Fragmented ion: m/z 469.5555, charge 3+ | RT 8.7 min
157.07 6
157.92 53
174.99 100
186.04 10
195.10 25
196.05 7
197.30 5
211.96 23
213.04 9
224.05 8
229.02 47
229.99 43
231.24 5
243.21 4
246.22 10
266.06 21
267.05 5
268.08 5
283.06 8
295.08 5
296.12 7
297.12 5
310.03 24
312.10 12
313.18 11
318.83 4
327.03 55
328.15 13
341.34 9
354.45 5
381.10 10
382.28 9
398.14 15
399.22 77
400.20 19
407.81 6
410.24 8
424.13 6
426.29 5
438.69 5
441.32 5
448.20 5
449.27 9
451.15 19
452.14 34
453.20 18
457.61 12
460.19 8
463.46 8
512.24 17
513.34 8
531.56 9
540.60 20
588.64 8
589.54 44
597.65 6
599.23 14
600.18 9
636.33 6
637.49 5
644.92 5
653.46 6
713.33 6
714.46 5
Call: TQDATHGN(-17.03)SLSHR [0.35]; else TQ(-17.03)DATHGNSLSHR [0.30]
Same sequence; the site is what is uncertain.
Neutral mass: 1405.645 Da
Identified fragments under the best match: 174.99 y(1), 399.22 y(3), 327.03 b(3)-H2O, 589.54 y(11)^2+, 211.96 b(2)-H2O, 400.20 y(3) M+1, 512.24 y(4), 398.14 b(4)-H2O, 599.23 y(5), 312.10 y(2), 381.10 y(3)-H2O, 531.56 y(10)^2+, 463.46 precursor-H2O^3+, 513.34 y(4) M+1, 653.46 y(12)^2+, 295.08 y(2)-NH3, 448.20 b(9)^2+

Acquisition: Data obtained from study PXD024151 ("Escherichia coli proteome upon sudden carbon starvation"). The sample derives from Escherichia coli. Sample details: material: cells. Peptides were produced with trypsin as the protease. Note that the data were acquired on LTQ Orbitrap Elite with CID fragmentation. Fragment m/z values are accurate only to about 0.5.